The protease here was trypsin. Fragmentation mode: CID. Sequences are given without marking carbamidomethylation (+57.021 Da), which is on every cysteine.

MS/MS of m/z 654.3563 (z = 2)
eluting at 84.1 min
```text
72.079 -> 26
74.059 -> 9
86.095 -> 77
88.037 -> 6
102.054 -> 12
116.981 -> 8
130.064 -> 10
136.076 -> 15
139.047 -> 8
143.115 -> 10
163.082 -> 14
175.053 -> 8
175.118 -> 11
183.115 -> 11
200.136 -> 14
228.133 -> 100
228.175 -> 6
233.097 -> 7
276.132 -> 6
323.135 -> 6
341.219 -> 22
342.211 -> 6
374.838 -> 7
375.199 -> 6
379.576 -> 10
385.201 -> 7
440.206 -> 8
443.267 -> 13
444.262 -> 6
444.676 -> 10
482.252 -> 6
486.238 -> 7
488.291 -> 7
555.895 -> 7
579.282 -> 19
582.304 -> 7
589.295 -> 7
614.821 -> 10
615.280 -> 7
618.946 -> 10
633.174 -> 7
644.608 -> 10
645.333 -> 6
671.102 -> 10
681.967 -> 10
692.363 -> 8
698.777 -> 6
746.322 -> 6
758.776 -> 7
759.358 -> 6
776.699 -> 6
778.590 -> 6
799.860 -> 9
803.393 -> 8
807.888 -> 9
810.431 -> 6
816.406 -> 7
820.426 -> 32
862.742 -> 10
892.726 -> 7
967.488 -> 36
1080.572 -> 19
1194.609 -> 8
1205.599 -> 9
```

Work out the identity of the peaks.
579.282 y5, 692.363 y6, 820.426 y7, 967.488 y8, 1080.572 y9, 1194.609 y10, 228.133 b2, 341.219 b3, 488.291 b4, 803.393 y7-NH3, 589.295 y10-NH3^2, 200.136 a2, 233.097 internal MT, 276.132 internal FQ, 375.199 internal NLF, 74.059 immonium T, 86.095 immonium L/I, 102.054 immonium E

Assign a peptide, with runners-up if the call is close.
LNLFQIEMTAK
Confidence: 98%

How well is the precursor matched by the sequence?
The error is +1.9 ppm relative to the theoretical m/z of 654.3550.

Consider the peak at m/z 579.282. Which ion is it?
You are looking at y5 at m/z 579.282, which corresponds to the last 5 residues (EMTAK), charge 1+.

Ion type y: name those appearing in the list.
y5, y6, y7, y8, y9 and y10.